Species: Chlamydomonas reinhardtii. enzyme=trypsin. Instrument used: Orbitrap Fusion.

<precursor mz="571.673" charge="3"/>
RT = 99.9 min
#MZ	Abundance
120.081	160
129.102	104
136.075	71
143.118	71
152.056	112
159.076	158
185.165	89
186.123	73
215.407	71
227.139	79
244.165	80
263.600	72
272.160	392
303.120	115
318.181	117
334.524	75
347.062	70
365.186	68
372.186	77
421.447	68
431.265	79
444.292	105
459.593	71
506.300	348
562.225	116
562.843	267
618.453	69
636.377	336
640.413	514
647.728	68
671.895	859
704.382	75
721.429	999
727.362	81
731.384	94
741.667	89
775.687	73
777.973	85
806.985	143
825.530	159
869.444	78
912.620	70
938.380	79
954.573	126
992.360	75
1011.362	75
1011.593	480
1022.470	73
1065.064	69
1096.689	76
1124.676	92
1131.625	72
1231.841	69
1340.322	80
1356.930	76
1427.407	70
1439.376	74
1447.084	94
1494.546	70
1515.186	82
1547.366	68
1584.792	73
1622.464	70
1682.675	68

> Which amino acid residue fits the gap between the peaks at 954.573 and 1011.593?
A residue mass of 57.021, that of glycine (G), matches the observed gap of 57.020.

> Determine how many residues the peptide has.
17 residues long.

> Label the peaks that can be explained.
| m/z | ion |
|---|---|
| 120.081 | immonium F |
| 159.076 | b_2 |
| 186.123 | internal-GK |
| 244.165 | a_3 |
| 272.160 | b_3 |
| 318.181 | internal-VAF |
| 372.186 | internal-GEGK |
| 431.265 | internal-IVAF |
| 444.292 | y_4 |
| 506.300 | y_10^2+ |
| 562.843 | y_11^2+ |
| 636.377 | y_12^2+ |
| 640.413 | y_6 |
| 671.895 | y_13^2+ |
| 721.429 | y_14^2+ |
| 777.973 | y_15^2+ |
| 825.530 | y_8 |
| 954.573 | y_9 |
| 1011.593 | y_10 |
| 1124.676 | y_11 |

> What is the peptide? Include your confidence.
1. TGIVAFIGEGKPVVGLR - high

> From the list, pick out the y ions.
y4, y6, y8, y9, y10, y11, y12, y13, y14 and y15.

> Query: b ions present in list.
b2 and b3.

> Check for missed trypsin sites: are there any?
It has none.